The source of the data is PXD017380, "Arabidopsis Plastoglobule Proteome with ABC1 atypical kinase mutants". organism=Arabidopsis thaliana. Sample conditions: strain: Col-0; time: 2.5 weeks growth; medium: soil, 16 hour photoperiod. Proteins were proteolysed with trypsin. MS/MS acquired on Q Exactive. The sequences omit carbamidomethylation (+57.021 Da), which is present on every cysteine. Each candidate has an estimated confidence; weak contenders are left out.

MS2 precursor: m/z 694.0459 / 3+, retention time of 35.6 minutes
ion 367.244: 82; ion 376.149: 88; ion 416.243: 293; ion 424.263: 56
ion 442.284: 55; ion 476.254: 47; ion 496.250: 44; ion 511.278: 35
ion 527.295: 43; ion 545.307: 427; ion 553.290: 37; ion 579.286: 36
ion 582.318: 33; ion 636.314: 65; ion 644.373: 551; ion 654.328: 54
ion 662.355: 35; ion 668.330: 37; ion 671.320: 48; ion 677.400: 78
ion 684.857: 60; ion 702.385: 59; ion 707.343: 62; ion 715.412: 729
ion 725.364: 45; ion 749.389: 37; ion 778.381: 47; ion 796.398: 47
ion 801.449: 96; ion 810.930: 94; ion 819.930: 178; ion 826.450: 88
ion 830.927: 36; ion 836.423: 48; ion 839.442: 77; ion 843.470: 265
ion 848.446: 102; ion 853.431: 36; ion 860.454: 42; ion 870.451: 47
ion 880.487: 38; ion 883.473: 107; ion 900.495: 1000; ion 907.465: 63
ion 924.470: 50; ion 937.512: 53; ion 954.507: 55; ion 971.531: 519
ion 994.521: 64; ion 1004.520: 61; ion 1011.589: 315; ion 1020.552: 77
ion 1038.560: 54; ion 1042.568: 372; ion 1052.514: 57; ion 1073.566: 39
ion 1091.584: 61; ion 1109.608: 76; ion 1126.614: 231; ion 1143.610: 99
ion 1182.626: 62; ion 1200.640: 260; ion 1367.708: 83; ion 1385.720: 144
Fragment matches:
424.263 → b5-H2O
496.250 → int(PGVGQG)
527.295 → y5-H2O
545.307 → y5
644.373 → y6
677.400 → b8-H2O
684.857 → y15-NH3++
715.412 → y7
810.930 → y18-H2O++
819.930 → y18++
826.450 → y8-NH3
839.442 → y19-H2O++
843.470 → y8
848.446 → y19++
880.487 → b10
883.473 → y9-NH3
900.495 → y9
937.512 → b11
954.507 → y10-NH3
971.531 → y10
1020.552 → b12-H2O
1038.560 → b12
1042.568 → y11
1091.584 → b13-H2O
1109.608 → b13
1143.610 → y12
1182.626 → y13-H2O
1200.640 → y13
1367.708 → y15-H2O
1385.720 → y15
Leading candidate: LASIGPGVGQGTAAGQAVEGIAR - almost certain, 99%
Share of listed intensity explained: 71% | Bond coverage: 12 of 22 | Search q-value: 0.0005 | Neutral mass: 2079.116 Da | Termini: one end was not made by the enzyme | Order taken from the database: L1-I4, P6-V8, G9-Q10, E19-R23